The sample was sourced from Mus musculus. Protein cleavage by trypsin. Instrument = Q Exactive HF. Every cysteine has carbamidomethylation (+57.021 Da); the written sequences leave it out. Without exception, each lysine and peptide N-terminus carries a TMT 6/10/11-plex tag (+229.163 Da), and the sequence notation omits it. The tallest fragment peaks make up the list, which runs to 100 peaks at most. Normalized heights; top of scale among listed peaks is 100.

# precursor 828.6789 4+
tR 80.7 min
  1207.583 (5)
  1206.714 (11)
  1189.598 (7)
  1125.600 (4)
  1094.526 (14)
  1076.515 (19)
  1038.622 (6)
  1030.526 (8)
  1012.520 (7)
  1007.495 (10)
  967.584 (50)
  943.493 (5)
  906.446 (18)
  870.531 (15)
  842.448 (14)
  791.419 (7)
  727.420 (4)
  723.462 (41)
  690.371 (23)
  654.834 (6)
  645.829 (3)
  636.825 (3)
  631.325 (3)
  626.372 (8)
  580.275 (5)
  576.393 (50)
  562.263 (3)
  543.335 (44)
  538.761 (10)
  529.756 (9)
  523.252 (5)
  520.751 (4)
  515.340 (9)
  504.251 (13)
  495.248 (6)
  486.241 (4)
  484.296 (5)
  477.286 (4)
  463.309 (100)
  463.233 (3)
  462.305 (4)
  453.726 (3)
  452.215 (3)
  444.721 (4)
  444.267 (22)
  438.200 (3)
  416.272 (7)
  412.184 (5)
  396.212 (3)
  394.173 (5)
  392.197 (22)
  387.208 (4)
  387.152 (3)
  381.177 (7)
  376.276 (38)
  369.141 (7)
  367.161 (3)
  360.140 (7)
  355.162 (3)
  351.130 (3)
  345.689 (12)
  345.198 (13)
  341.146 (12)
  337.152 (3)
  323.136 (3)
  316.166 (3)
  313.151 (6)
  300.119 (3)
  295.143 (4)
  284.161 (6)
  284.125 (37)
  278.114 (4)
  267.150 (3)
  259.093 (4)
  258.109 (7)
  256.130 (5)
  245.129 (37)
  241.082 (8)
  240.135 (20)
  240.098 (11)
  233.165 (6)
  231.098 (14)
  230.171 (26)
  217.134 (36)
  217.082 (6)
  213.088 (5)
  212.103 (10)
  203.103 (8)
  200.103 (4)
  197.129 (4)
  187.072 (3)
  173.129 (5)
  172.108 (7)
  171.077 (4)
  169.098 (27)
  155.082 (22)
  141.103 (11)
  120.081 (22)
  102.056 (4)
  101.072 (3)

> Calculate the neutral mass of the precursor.
The expression (m/z − 1.00728) × 4 evaluates to 3310.686 Da.

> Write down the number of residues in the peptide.
Number of residues: 27.

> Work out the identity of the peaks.
y1 +K = 376.28; y2 +S = 463.31; y3 +I = 576.39; y4 +F = 723.46; y5 +F = 870.53; y6 +P = 967.58; y6^2 = 484.30; y7 +A = 1038.62; y9 +PA = 1206.71; b1 +D = 345.20; b2 +V = 444.27; b3 +V = 543.34; b4 +M[Oxidation] = 690.37; b5 +T = 791.42; b6 +D = 906.45; b7 +T = 1007.50; b8 +S = 1094.53; b4-CH4SO = 626.37; b5-CH4SO = 727.42; b6-CH4SO = 842.45; b7-CH4SO = 943.49; b8-CH4SO = 1030.53; b8-H2O = 1076.52; b9-H2O = 1189.60; a2 = 416.27; a3 = 515.34; internal PA-CO = 141.10; internal GP = 155.08; internal PA = 169.10; internal QA-CO = 172.11; internal GE = 187.07; internal QA = 200.10; internal TE-CO = 203.10; internal GPG = 212.10; internal TE-H2O = 213.09; internal TD = 217.08; internal PF-CO = 217.13; internal TE = 231.10; internal EQ-H2O = 240.10; internal PAA = 240.14; internal EE-H2O = 241.08; internal PF = 245.13; internal EQ = 258.11; internal EE = 259.09; internal FF-CO = 267.15; internal PGE = 284.13; internal FF = 295.14; internal APF = 316.17; internal GPGE = 341.15; internal GEPA = 355.16; internal TEE = 360.14; internal EEQ-H2O = 369.14; internal PGEP = 381.18; internal EEQ = 387.15; internal PFF = 392.20; internal PGEPA = 452.22; internal APFF = 463.23; internal PGEPAA = 523.25; internal PAAPFF = 631.33; Q immonium = 101.07; E immonium = 102.06; F immonium = 120.08; cleaved tag = 230.17

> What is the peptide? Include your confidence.
DVVM[Oxidation]TDTSITEEQAGPGEPAAPFFISK
ID confidence: very high
Lower-ranked matches: none

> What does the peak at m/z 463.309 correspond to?
Peak m/z 463.309 -> y2: the last 2 residues (SK), charge 1+.

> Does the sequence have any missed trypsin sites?
Missed cleavages: none.